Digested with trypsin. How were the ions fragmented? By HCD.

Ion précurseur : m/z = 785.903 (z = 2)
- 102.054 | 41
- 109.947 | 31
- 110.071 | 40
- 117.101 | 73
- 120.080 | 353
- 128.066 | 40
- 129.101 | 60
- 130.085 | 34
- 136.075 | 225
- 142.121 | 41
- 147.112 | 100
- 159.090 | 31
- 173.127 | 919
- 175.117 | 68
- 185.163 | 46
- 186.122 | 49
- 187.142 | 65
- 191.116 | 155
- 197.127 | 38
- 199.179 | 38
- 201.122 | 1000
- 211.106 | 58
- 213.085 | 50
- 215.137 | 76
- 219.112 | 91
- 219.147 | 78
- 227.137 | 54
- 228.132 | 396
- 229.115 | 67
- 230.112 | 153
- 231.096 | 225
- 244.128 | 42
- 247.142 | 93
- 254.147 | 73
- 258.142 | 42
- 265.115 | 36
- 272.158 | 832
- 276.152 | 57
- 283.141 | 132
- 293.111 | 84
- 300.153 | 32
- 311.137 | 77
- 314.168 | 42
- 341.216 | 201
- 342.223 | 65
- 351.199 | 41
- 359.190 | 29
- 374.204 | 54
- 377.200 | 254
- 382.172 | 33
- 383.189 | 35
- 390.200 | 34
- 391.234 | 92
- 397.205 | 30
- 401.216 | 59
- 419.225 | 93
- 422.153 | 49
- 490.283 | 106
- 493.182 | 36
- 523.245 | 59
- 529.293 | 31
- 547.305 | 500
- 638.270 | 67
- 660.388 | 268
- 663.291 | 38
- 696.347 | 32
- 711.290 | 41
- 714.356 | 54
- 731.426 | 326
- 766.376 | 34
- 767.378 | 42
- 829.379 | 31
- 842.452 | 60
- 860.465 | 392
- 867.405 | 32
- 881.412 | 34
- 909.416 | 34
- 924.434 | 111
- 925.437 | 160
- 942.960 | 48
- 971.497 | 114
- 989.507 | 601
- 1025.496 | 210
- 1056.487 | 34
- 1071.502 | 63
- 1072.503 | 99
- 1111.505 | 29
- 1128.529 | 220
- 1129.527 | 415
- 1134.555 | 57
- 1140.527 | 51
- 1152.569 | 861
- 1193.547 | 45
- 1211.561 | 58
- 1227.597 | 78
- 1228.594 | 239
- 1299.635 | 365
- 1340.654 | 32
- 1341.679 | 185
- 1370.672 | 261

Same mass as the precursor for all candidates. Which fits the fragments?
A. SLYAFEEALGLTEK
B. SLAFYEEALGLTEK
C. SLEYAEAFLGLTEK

B, peptide SLAFYEEALGLTEK. Count the b and y ions that match: 11 for A, 15 for B and 8 for C.

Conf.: 0.99
Fragment annotation: immonium E (102.05); immonium F (120.08); y1-18 (129.10); y1-17 (130.09); immonium Y (136.08); y1 (147.11); a2 (173.13); int. LT-28 (187.14); int. AF-28 (191.12); int. LT-18 (197.13); b2 (201.12); int. TE-18 (213.09); int. LT (215.14); int. AF (219.11); int. TE (231.10); b3-18 (254.15); y2-18 (258.14); int. YE-28 (265.12); b3 (272.16); y2 (276.15); int. FY-28 (283.14); int. YE (293.11); int. FY (311.14); int. EAL (314.17); y3-18 (359.19); y3 (377.20); int. AFY (382.17); a4 (391.23); b4-18 (401.22); b4 (419.23); int. YEE (422.15); y4 (490.28); y5-18 (529.29); y5 (547.31); y6 (660.39); y7 (731.43); y8-18 (842.45); y8 (860.47); y9-18 (971.50); y9 (989.51); y10-18 (1134.56); y10 (1152.57); y11 (1299.64); y12 (1370.67)